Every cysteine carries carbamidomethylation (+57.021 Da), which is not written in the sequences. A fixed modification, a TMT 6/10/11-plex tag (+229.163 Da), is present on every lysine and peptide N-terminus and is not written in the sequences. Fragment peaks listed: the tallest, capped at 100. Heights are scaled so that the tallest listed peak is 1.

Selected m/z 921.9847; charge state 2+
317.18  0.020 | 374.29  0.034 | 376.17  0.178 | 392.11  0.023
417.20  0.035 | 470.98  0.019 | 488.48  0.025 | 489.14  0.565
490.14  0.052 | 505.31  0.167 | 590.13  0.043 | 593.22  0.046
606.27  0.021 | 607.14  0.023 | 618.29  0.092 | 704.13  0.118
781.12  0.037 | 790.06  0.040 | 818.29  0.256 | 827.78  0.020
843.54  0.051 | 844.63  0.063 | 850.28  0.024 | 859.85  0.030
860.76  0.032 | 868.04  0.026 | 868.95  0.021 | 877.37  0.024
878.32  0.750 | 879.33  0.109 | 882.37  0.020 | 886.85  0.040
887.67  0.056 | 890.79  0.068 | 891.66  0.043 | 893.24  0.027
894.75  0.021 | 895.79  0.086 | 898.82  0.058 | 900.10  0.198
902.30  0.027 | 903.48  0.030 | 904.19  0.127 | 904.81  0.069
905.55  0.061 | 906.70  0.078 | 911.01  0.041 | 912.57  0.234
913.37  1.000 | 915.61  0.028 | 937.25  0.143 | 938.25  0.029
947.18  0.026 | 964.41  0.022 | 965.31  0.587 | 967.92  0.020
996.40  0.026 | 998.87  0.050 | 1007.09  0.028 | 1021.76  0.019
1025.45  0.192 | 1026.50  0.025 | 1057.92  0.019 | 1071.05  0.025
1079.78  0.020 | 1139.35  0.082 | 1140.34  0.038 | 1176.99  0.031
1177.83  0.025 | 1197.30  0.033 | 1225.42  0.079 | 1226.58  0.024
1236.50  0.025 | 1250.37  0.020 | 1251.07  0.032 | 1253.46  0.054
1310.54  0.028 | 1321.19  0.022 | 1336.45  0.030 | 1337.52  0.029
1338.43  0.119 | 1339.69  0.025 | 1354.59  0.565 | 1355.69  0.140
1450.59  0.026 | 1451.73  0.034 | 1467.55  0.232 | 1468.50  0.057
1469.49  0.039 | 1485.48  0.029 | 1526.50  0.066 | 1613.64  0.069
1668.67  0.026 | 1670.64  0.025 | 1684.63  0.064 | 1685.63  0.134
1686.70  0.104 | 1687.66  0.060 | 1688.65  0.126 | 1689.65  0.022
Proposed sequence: SGDTNNFPYLEK - 99%
Elemental formula: C77[13C]8H129N17[15N]2O26
Calculated mass: 1841.9565 Da
Error: -0.9 ppm
Matched intensity: 56%
Bond coverage: 9 of 11
Taxon: Mus musculus
Neutral mass: 1841.955 Da
Marked peaks: 317.18 b(1), 376.17 y(1), 489.14 b(3), 490.14 b(3) isotope, 505.31 y(2), 590.13 b(4), 618.29 y(3), 704.13 b(5), 818.29 b(6), 878.32 y(5), 879.33 y(5) isotope, 912.57 parent-H2O(2+), 937.25 a(7), 965.31 b(7), 1025.45 y(6), 1026.50 y(6) isotope, 1139.35 y(7), 1140.34 y(7) isotope, 1225.42 b(9), 1226.58 b(9) isotope, 1236.50 y(8)-NH3, 1253.46 y(8), 1310.54 a(10), 1338.43 b(10), 1354.59 y(9), 1355.69 y(9) isotope, 1450.59 b(11)-NH3, 1467.55 b(11), 1468.50 b(11) isotope

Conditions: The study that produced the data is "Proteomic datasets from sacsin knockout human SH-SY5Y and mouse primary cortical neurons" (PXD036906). Material from Mus musculus was analysed. Peptides were produced with trypsin as the protease. Method used for fragmentation: CID. Fragments were measured at unit resolution, so match them within 0.5 m/z.